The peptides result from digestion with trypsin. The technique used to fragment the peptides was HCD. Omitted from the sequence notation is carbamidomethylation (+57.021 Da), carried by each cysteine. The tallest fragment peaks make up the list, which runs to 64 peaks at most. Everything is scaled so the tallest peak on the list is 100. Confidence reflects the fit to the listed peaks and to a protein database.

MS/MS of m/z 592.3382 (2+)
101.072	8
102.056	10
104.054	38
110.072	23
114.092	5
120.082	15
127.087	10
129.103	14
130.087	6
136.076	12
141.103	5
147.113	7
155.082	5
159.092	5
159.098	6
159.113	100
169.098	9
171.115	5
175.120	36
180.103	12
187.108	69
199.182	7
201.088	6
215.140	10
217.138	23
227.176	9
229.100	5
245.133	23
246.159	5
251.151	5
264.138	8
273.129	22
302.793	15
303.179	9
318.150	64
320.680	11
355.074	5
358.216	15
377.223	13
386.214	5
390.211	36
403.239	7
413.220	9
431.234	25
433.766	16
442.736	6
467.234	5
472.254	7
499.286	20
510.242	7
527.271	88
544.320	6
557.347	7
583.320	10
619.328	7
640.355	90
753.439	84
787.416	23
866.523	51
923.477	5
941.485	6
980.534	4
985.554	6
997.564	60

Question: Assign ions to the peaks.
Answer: 175.120 (y1 +R) | 303.179 (y2 +Q) | 390.211 (y3 +S) | 527.271 (y4 +H) | 640.355 (y5 +L) | 320.680 (y5^2) | 753.439 (y6 +L) | 377.223 (y6^2) | 866.523 (y7 +L) | 433.766 (y7^2) | 997.564 (y8 +M) | 499.286 (y8^2) | 187.108 (b2 +SV) | 318.150 (b3 +M) | 431.234 (b4 +L) | 544.320 (b5 +L) | 510.242 (y4-NH3) | 980.534 (y8-NH3) | 169.098 (b2-H2O) | 413.220 (b4-H2O) | 159.113 (a2) | 403.239 (a4) | 199.182 (int LL-CO) | 217.138 (int ML-CO) | 227.176 (int LL) | 245.133 (int ML) | 251.151 (int LH) | 358.216 (int MLL) | 101.072 (imm(Q)) | 104.054 (imm(M)) | 110.072 (imm(H))

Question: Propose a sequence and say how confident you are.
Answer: {"SVMLLLHSQR": 0.99}

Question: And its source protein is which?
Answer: Teneurin-1 (Tenm1, Q9WTS4, Mus musculus), residues 1896 to 1905; number of other genes with the same peptide: 1.

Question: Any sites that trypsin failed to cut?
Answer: It has none.

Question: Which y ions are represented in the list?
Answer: y1, y2, y3, y4, y5, y6, y7 and y8.